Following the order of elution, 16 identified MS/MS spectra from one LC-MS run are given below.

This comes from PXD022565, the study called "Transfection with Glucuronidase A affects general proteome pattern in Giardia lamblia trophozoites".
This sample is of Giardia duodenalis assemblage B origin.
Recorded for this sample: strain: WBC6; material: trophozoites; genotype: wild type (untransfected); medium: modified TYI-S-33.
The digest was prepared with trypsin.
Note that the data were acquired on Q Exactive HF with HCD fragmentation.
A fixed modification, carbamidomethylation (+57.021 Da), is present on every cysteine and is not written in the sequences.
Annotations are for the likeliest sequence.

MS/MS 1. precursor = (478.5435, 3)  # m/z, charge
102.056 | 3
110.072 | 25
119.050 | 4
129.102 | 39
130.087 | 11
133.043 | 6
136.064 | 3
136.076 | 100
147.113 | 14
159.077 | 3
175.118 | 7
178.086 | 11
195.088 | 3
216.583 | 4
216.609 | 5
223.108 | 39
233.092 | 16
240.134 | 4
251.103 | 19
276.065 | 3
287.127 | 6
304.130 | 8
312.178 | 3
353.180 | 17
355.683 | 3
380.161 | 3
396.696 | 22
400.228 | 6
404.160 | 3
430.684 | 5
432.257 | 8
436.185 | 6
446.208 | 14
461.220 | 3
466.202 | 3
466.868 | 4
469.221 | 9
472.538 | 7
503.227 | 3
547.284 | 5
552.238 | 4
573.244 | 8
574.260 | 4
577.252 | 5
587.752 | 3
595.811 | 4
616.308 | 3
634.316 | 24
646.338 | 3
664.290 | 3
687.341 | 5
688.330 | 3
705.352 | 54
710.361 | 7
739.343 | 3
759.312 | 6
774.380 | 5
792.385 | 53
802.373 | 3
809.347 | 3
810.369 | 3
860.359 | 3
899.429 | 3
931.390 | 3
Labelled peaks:
102.06 imm E
110.07 imm H
129.10 y1-H2O
130.09 y1-NH3
133.04 a1
147.11 y1
276.07 b2
287.13 y4 2+
380.16 y6 2+
404.16 b3
430.68 y7 2+
436.19 y3
466.20 y8 2+
472.54 p-H2O 3+
503.23 b4
573.24 y4
574.26 b5
759.31 y6
860.36 y7
931.39 y8
Ranking: {"CDKVATGEHCEK": 0.99}
Modifications: only the fixed ones; Share of listed intensity explained: 24%; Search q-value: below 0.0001; Measured neutral mass: 1432.609 Da

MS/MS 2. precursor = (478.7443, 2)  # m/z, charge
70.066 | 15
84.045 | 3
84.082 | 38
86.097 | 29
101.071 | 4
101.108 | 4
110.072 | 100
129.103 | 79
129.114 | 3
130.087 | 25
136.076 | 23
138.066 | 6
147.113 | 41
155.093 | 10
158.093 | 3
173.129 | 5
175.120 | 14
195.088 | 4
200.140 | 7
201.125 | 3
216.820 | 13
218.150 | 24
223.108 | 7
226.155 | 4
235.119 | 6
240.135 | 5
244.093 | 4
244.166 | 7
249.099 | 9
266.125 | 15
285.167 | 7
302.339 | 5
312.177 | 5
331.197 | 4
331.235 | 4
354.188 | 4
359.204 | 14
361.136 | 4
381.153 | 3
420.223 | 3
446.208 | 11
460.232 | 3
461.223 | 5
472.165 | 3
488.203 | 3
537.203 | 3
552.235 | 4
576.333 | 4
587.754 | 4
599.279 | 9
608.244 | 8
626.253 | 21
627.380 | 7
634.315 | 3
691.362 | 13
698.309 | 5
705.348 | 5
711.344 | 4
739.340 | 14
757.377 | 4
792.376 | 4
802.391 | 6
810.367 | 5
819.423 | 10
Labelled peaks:
84.05 imm Q-NH3
84.08 imm K-NH3
86.10 imm L/I
101.07 imm Q
101.11 imm K
110.07 imm H
129.10 y1-H2O
130.09 y1-NH3
147.11 y1
200.14 y2-H2O
201.13 y2-NH3
218.15 y2
244.09 QD internal
249.10 b2-NH3
266.13 b2
331.24 y3
361.14 DSSA internal
381.15 b3
537.20 b5-H2O
576.33 y6
608.24 b6-H2O
626.25 b6
691.36 y7
711.34 a7
739.34 b7
802.39 y8-NH3
810.37 b8
819.42 y8
Ranking: {"HQDSSALAK": 0.99}
Modifications: none; Share of listed intensity explained: 67%; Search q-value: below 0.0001; Measured neutral mass: 955.474 Da

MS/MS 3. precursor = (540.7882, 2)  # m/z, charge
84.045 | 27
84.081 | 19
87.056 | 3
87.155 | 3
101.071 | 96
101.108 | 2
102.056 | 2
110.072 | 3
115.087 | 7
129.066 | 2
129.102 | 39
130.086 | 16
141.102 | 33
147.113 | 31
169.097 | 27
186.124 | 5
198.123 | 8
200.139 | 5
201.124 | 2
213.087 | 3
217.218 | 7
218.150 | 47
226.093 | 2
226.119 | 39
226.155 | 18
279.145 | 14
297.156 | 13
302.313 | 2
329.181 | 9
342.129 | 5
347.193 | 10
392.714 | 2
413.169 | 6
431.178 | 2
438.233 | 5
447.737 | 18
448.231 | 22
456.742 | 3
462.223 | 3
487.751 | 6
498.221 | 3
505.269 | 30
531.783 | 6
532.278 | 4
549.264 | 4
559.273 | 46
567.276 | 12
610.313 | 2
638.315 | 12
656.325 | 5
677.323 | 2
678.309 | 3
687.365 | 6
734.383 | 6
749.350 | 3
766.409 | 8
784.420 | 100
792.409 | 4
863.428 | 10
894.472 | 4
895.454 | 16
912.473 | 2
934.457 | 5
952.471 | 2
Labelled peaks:
84.05 imm E-H2O
84.08 imm K-NH3
101.07 imm Q
101.11 imm K
102.06 imm E
129.10 y1-H2O
130.09 y1-NH3
141.10 a2
147.11 y1
169.10 b2
198.12 PQ-CO internal
200.14 y2-H2O
201.12 y2-NH3
213.09 PD internal
218.15 y2
226.12 PQ internal
226.16 PK internal
279.15 b3-H2O
297.16 b3
329.18 y3-H2O
342.13 PDE internal
347.19 y3
392.71 y7 2+
413.17 PDEA internal
438.23 PKPD internal
447.74 y8-H2O 2+
448.23 y8-NH3 2+
456.74 y8 2+
462.22 y4
505.27 y9 2+
531.78 p-H2O 2+
532.28 p-NH3 2+
559.27 y5
567.28 PKPDE internal
638.32 PKPDEA internal
687.37 y6
734.38 b7
766.41 y7-H2O
784.42 y7
863.43 b8
894.47 y8-H2O
895.45 y8-NH3
912.47 y8
934.46 b9
Ranking: {"APQPKPDEAK": 0.99}
Modifications: none; Share of listed intensity explained: 92%; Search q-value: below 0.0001; Measured neutral mass: 1079.562 Da

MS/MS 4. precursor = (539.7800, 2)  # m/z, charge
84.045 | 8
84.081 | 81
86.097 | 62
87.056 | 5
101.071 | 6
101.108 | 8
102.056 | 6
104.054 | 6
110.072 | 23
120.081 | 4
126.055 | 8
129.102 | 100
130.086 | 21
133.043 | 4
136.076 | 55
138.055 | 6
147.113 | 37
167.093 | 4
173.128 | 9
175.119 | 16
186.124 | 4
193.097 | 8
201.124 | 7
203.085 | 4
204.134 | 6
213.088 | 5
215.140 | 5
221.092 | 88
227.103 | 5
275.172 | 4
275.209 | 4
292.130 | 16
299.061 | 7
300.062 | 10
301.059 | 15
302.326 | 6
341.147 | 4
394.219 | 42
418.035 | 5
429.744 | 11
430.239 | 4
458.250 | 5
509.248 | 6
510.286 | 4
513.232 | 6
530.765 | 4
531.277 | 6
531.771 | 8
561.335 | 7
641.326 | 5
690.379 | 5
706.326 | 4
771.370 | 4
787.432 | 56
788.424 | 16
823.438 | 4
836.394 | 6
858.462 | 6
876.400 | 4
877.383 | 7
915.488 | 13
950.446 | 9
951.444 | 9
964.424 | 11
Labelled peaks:
84.05 imm E-H2O
84.08 imm K-NH3
87.06 imm N
101.11 imm K
102.06 imm E
129.10 y1-H2O
130.09 y1-NH3
136.08 imm Y
147.11 y1
193.10 a2
221.09 b2
227.10 PE internal
275.21 y2
292.13 b3
341.15 PEN internal
394.22 y7 2+
458.25 y9 2+
513.23 PENTA internal
561.34 y5
641.33 PENTAK internal
690.38 y6
787.43 y7
858.46 y8
915.49 y9
Ranking: {"YGAPENTAKK": 0.99}
Modifications: none; Share of listed intensity explained: 63%; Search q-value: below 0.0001; Measured neutral mass: 1077.545 Da

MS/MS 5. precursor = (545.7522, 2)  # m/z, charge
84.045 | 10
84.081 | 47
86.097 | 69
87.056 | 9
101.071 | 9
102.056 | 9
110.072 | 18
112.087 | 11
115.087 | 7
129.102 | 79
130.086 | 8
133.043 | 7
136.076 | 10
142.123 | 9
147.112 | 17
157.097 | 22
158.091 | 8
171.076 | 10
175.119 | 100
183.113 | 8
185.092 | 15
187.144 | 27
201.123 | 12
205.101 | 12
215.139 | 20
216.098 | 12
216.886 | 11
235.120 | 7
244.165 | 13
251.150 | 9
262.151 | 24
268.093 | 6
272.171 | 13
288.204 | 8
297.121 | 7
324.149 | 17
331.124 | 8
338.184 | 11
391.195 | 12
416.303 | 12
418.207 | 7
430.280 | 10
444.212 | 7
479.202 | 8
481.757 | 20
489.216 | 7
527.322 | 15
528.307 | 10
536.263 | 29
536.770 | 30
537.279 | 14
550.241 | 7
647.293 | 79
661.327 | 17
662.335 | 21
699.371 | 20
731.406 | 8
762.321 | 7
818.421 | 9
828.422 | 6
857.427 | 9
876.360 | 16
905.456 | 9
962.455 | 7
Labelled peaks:
86.10 imm L/I
87.06 imm N
112.09 imm R-NH3
133.04 imm C(cam)
158.09 y1-NH3
175.12 y1
187.14 a2
215.14 b2
216.10 ASG internal
324.15 y6 2+
331.12 TND internal
444.21 b4
479.20 y4
550.24 y5
647.29 y6
762.32 y7
876.36 y8
Ranking: {"LTNDPASGCR": 0.99}
Modifications: only the fixed ones; Share of listed intensity explained: 38%; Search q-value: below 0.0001; Measured neutral mass: 1089.490 Da

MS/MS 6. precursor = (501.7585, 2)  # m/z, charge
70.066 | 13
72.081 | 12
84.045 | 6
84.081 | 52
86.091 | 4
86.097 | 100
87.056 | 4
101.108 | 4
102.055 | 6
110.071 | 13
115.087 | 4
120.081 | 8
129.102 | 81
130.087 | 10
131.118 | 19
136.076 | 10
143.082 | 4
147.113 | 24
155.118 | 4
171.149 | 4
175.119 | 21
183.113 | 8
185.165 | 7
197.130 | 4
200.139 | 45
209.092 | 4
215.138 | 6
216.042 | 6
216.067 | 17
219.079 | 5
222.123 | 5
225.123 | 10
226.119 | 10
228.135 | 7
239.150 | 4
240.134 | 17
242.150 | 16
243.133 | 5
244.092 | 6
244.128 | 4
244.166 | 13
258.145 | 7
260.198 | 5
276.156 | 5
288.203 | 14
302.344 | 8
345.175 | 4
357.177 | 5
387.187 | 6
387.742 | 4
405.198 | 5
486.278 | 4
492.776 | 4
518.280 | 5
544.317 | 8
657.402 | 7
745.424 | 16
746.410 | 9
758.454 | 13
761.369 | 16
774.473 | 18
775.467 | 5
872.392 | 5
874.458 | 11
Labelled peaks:
84.05 imm E-H2O
84.08 imm K-NH3
86.10 imm L/I
87.06 imm N
101.11 imm K
102.06 imm E
129.10 y1-H2O
130.09 y1-NH3
147.11 y1
225.12 b2-NH3
242.15 b2
258.15 y2-H2O
276.16 y2
357.18 NEI internal
387.19 y3-H2O
405.20 y3
518.28 y4
761.37 y6
872.39 y7-NH3
Ranking: {"LQNEIEEK": 0.99}
Modifications: none; Share of listed intensity explained: 46%; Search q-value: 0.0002; Measured neutral mass: 1001.502 Da

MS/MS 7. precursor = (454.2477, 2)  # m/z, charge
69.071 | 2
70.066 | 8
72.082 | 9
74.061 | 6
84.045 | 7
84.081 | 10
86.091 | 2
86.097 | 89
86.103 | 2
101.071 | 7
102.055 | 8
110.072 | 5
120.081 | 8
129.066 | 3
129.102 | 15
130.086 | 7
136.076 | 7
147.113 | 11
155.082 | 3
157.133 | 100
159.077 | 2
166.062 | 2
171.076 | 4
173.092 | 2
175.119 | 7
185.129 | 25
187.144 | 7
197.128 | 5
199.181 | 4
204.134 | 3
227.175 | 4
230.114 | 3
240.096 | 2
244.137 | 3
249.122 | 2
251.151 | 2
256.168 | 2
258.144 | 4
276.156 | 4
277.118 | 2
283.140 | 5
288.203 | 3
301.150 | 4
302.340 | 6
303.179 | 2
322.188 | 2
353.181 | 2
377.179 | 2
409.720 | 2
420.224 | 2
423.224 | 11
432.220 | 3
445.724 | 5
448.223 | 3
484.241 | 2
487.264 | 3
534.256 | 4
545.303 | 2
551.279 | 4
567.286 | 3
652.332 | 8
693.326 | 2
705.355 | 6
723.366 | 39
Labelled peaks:
74.06 imm T
84.05 imm E-H2O
84.08 imm K-NH3
86.10 imm L/I
101.07 imm Q
102.06 imm E
120.08 imm F
129.10 y1-H2O
130.09 y1-NH3
147.11 y1
155.08 AT-H2O internal
157.13 a2
173.09 AT internal
185.13 b2
230.11 TQ internal
249.12 FE-CO internal
256.17 b3
258.14 y2-H2O
276.16 y2
277.12 FE internal
283.14 ATQ-H2O internal
301.15 ATQ internal
353.18 y6-H2O 2+
409.72 y7-H2O 2+
423.22 y3
448.22 ATQF internal
534.26 y4-NH3
551.28 y4
652.33 y5
705.36 y6-H2O
723.37 y6
Ranking: {"AIATQFEK": 0.99}
Modifications: none; Share of listed intensity explained: 77%; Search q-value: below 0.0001; Measured neutral mass: 906.481 Da

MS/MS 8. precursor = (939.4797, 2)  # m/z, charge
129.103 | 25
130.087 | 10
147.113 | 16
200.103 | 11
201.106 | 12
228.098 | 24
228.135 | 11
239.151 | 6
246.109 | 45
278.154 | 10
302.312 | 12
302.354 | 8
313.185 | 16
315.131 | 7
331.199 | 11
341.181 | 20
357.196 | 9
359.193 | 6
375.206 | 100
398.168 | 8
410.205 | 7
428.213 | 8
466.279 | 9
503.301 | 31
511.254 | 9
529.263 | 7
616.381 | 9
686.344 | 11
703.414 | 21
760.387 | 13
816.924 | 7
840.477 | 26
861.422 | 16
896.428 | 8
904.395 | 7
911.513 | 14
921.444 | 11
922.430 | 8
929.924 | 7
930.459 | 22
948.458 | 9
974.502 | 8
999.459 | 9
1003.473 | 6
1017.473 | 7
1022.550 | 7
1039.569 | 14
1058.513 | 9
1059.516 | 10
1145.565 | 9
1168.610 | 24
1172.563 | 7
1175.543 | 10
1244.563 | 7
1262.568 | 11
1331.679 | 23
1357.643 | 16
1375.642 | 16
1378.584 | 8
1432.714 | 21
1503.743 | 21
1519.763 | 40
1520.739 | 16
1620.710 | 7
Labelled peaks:
129.10 y1-H2O
130.09 y1-NH3
147.11 y1
200.10 QA internal
228.10 b3-H2O
246.11 b3
278.15 y2
331.20 a4
341.18 b4-H2O
357.20 y3-H2O
359.19 b4
375.21 y3
428.21 b5-H2O
466.28 HSIK internal
503.30 y4
529.26 b6-H2O
616.38 y5
703.41 y6
760.39 y13 2+
816.92 y14 2+
840.48 y7
911.51 y8
930.46 p-H2O 2+
1022.55 y9-NH3
1039.57 y9
1168.61 y10
1175.54 b11
1244.56 b12-H2O
1262.57 b12
1331.68 y11
1357.64 b13-H2O
1375.64 b13
1432.71 y12
1503.74 b14
1519.76 y13
Ranking: {"SGTISTYEQAHSIKPMK": 0.99}
Modifications: none; Share of listed intensity explained: 71%; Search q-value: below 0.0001; Measured neutral mass: 1876.945 Da

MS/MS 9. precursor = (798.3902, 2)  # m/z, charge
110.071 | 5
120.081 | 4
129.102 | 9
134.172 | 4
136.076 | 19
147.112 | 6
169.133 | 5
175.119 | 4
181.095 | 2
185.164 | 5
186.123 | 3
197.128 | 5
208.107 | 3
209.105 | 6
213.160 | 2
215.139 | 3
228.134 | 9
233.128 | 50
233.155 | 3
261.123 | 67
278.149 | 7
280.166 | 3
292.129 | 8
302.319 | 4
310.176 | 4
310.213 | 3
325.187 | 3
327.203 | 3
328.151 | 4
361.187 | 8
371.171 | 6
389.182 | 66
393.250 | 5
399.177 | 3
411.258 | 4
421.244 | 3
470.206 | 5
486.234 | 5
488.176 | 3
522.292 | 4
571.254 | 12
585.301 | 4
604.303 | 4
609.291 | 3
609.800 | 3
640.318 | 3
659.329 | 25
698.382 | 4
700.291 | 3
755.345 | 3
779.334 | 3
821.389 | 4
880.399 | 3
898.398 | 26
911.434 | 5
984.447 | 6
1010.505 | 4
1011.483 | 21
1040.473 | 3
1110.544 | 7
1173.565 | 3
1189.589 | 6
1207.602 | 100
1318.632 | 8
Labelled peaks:
129.10 y1-H2O
136.08 imm Y
147.11 y1
169.13 PV-CO internal
185.16 VL-CO internal
197.13 PV internal
213.16 VL internal
215.14 LT internal
233.13 a2
261.12 b2
292.13 YQ internal
310.18 y2
310.21 PVL internal
325.19 QPV internal
328.15 TPE internal
361.19 a3
371.17 b3-H2O
389.18 b3
399.18 y6 2+
411.26 PVLT internal
470.21 y3
486.23 b4
571.25 y4
585.30 b5
604.30 y10 2+
659.33 y11-H2O 2+
698.38 b6
700.29 y5
779.33 y6-H2O
898.40 y7
1011.48 y8
1110.54 y9
1189.59 y10-H2O
1207.60 y10
1318.63 y11-NH3
Ranking: {"PYQPVLTPETCYK": 0.99}
Modifications: only the fixed ones; Share of listed intensity explained: 82%; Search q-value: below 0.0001; Measured neutral mass: 1594.766 Da

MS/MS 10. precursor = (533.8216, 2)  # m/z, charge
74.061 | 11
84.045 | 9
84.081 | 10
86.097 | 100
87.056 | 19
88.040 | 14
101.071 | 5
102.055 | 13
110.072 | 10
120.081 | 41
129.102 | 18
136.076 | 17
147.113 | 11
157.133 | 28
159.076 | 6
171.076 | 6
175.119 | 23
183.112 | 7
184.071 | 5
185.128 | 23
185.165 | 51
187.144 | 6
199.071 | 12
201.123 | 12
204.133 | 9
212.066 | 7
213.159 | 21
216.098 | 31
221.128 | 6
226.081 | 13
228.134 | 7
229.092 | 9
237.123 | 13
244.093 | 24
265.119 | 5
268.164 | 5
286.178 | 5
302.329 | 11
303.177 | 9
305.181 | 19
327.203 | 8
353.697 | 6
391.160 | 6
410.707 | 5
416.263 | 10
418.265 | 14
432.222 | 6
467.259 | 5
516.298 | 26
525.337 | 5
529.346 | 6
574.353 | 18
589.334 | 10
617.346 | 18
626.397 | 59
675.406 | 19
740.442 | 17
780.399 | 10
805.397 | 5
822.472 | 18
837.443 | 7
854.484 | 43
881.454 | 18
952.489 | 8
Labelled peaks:
84.05 imm Q-NH3
86.10 imm L/I
87.06 imm N
101.07 imm Q
175.12 y1
185.17 a2
213.16 b2
303.18 y2
327.20 b3
416.26 y3
529.35 y4
626.40 y5
740.44 y6
854.48 y7
Ranking: {"VLNNPLLQR": 0.99}
Modifications: none; Share of listed intensity explained: 38%; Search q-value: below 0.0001; Measured neutral mass: 1065.629 Da
Apparently also in the isolation window: NEFTGVLTGK, 2+, precursor 533.28. Ions: y1 147.11, y2 204.13, b2 244.09, y3 305.18, b3 391.16, y4 418.27, y6 574.35, y7 675.41, y8 822.47

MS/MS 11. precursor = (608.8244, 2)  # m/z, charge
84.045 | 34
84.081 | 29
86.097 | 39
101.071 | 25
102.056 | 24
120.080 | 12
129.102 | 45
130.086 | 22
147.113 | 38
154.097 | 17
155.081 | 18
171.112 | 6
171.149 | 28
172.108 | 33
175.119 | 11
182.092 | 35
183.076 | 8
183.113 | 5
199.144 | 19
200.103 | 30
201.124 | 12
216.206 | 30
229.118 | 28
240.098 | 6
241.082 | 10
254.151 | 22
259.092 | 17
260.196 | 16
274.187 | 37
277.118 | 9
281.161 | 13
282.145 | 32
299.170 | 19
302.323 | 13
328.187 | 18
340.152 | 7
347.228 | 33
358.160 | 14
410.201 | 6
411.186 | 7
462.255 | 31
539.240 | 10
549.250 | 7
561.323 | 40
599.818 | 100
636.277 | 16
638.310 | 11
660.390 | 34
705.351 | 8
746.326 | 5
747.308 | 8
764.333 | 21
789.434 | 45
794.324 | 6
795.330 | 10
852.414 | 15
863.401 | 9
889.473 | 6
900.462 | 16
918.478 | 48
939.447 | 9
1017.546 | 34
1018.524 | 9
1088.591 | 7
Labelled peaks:
84.05 imm E-H2O
84.08 imm K-NH3
86.10 imm L/I
101.07 a1
102.06 imm E
129.10 y1-H2O
130.09 y1-NH3
147.11 y1
171.11 AV internal
171.15 VV-CO internal
172.11 a2
182.09 b2-H2O
183.08 b2-NH3
183.11 SL-H2O internal
199.14 VV internal
200.10 b2
201.12 SL internal
229.12 VE internal
241.08 EE-H2O internal
259.09 EE internal
260.20 y2
282.15 b3-NH3
299.17 b3
328.19 EVV internal
340.15 VEE-H2O internal
347.23 y3
358.16 VEE internal
410.20 b4-H2O
411.19 b4-NH3
462.26 y4
539.24 b5-H2O
561.32 y5
599.82 p-H2O 2+
638.31 b6-H2O
660.39 y6
789.43 y7
852.41 b8-H2O
900.46 y8-H2O
918.48 y8
939.45 b9-H2O
1017.55 y9
1088.59 y10
Ranking: {"QAVEEVVDSLK": 0.99}
Modifications: none; Share of listed intensity explained: 78%; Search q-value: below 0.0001; Measured neutral mass: 1215.634 Da

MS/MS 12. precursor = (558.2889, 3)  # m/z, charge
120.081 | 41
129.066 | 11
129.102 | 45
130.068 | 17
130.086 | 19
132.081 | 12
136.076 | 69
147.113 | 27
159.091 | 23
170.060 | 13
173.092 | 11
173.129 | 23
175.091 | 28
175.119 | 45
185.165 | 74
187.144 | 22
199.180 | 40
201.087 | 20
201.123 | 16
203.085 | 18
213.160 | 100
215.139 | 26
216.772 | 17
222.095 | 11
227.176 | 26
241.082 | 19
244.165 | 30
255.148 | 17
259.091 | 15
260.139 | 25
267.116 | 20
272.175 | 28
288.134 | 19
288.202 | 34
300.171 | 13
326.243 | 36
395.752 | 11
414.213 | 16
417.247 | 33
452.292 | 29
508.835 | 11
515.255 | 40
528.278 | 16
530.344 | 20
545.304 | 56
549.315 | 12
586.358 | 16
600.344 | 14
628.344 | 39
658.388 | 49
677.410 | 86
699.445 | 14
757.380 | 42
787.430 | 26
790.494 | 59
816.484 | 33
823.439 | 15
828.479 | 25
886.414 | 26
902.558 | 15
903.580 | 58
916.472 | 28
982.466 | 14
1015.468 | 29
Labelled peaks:
175.12 y1
288.20 y2
414.21 b4
417.25 y3
515.26 b5
528.28 y4-NH3
545.30 y4
600.34 a6
628.34 b6
658.39 y5
757.38 b7
787.43 y6
886.41 b8
916.47 y7
1015.47 b9
Ranking: {"ARADTLEEELQELR": 0.99}
Modifications: none; Share of listed intensity explained: 27%; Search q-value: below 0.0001; Measured neutral mass: 1671.845 Da

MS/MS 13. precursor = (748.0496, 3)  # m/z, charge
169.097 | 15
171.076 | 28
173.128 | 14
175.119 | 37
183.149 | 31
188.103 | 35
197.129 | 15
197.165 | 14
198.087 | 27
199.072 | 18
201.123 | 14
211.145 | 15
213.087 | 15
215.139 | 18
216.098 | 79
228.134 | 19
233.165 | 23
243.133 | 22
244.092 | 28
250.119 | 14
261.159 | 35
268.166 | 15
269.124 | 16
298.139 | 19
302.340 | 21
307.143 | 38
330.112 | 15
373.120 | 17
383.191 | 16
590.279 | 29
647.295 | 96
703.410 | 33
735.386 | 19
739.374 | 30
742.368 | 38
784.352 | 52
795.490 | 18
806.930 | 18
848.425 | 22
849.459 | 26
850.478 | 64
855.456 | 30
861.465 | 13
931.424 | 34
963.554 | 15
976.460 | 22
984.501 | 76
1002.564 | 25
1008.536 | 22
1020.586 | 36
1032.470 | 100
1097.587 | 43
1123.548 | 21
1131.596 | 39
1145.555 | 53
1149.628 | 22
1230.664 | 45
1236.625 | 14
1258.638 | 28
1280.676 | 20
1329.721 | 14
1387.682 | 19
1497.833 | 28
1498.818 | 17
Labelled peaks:
307.14 y2
590.28 y4
647.30 y5
742.37 b7
784.35 y6
855.46 b8
931.42 y7
984.50 b9
1032.47 y8
1097.59 b10
1145.56 y9
1258.64 y10
1387.68 y11
Ranking: {"KINEAGELELITFHGPWCK": 0.99}
Modifications: only the fixed ones; Share of listed intensity explained: 34%; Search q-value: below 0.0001; Measured neutral mass: 2241.127 Da
Apparently also in the isolation window: QSMEGLFSLTQVR, 2+, precursor 748.38. Ions: y1 175.12, b2 216.10, y6 703.41, y7 850.48, y9 1020.59, y10 1149.63

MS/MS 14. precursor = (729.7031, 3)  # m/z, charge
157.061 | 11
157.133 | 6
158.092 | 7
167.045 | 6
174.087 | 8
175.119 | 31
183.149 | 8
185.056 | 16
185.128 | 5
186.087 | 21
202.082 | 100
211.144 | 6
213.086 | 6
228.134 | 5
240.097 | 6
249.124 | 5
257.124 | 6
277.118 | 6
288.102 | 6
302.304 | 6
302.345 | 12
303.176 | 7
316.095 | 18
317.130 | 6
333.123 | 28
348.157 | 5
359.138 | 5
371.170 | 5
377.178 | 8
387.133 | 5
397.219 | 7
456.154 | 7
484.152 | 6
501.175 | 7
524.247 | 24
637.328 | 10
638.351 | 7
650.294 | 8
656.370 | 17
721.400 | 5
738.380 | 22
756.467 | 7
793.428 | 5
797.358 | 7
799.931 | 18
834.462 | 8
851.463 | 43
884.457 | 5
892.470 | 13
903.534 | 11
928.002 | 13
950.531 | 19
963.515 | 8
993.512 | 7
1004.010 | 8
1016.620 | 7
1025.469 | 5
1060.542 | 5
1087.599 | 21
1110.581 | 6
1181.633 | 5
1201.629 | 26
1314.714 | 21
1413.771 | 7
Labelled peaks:
158.09 y1-NH3
174.09 a2
175.12 y1
185.06 b2-NH3
186.09 AN internal
202.08 b2
228.13 QV internal
257.12 ANA internal
316.10 b3-NH3
317.13 NMA internal
333.12 b3
371.17 NAGQ internal
377.18 y3
387.13 b4-NH3
501.18 b5-NH3
524.25 y4
637.33 y5
738.38 y6
799.93 y14 2+
851.46 y7
892.47 y16 2+
928.00 y17 2+
950.53 y8
993.51 y18 2+
1087.60 y9
1201.63 y10
1314.71 y11
1413.77 y12
Ranking: {"SNMANAGQVLNHVLTIFSDR": 0.99}
Modifications: none; Share of listed intensity explained: 67%; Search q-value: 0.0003; Measured neutral mass: 2186.087 Da

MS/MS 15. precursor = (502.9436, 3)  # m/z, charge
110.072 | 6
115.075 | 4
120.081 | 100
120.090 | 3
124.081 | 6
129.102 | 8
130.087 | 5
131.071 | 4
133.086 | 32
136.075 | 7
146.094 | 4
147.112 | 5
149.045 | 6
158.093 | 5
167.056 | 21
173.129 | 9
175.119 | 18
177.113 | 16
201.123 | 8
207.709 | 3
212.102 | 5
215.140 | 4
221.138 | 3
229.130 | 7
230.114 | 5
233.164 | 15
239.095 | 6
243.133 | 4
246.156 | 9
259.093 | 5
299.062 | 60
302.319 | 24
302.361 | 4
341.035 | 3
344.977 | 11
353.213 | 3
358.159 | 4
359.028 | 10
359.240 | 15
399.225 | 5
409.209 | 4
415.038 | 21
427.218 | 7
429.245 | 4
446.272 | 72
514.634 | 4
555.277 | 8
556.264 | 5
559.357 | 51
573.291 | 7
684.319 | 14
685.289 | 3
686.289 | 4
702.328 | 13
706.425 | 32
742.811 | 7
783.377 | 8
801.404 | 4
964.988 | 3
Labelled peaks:
120.08 imm F
158.09 y1-NH3
173.13 LS-CO internal
175.12 y1
201.12 LS internal
212.10 b2-H2O
215.14 TL internal
229.13 y2-NH3
230.11 b2
243.13 LE internal
246.16 y2
259.09 EE internal
358.16 EEV internal
359.24 y3
427.22 b4-NH3
429.25 y4-NH3
446.27 y4
555.28 b5-H2O
556.26 b5-NH3
559.36 y5
573.29 b5
684.32 b6-H2O
702.33 b6
706.43 y6
801.40 b7
Ranking: {"QTTLEEVFLSIAR": 0.99}
Modifications: none; Share of listed intensity explained: 56%; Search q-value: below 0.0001; Measured neutral mass: 1505.809 Da

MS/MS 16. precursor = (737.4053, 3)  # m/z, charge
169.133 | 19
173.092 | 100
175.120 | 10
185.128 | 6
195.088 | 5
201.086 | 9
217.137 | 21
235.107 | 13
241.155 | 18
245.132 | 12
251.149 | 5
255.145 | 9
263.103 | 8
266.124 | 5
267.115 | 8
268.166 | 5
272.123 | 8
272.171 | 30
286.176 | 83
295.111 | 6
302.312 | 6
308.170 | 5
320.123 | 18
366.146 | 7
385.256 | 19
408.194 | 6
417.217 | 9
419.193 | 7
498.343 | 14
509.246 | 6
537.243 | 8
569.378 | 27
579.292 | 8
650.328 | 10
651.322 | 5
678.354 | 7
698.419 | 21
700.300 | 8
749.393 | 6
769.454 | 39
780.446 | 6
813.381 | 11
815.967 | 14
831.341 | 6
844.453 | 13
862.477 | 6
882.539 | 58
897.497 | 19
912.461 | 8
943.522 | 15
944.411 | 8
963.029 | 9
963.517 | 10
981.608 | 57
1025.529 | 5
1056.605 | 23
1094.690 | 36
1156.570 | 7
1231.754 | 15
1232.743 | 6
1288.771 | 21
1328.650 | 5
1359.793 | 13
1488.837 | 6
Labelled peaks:
173.09 b2
175.12 y1
185.13 AL internal
195.09 GH internal
201.09 AE internal
217.14 LM-CO internal
235.11 YA internal
245.13 LM internal
251.15 HL internal
255.15 y2-NH3
266.12 AGH internal
267.12 MY-CO internal
268.17 b3-H2O
272.12 AAE internal
272.17 y2
286.18 b3
295.11 MY internal
308.17 GHL internal
366.15 MYA internal
385.26 y3
408.19 LMY internal
417.22 b4
498.34 y4
569.38 y5
651.32 b6
698.42 y6
769.45 y7
780.45 y15 2+
815.97 y16 2+
882.54 y8
897.50 y17 2+
963.03 y18 2+
981.61 y9
1094.69 y10
1231.75 y11
1288.77 y12
1328.65 b13
1359.79 y13
1488.84 y14
Ranking: {"TALMYAAEAGHLVIAEALLPR": 0.99}
Modifications: none; Share of listed intensity explained: 75%; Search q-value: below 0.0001; Measured neutral mass: 2209.194 Da
Apparently also in the isolation window: DFGVLVEDAGIALR, 2+, precursor 737.90. Ions: b2 263.10, b3 320.12, b4 419.19, y8 844.45, y9 943.52, y10 1056.61